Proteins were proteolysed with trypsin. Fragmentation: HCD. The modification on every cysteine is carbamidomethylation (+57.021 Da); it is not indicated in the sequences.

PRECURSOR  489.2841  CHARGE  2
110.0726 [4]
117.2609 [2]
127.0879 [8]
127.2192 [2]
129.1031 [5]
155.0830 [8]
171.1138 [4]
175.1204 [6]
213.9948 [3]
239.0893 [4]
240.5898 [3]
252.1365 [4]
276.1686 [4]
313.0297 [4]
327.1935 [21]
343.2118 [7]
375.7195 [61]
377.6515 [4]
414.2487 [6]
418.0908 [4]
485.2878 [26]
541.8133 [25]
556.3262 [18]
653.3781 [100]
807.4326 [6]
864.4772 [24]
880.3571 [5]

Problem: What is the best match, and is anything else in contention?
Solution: GLGPPAAAPAR (0.98)

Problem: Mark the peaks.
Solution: 175.1204 = y1 | 343.2118 = y3 | 414.2487 = y4 | 485.2878 = y5 | 556.3262 = y6 | 653.3781 = y7 | 327.1935 = y7++ | 375.7195 = y8++ | 171.1138 = b2 | 127.0879 = internal GP-CO | 155.0830 = internal GP | 252.1365 = internal GPP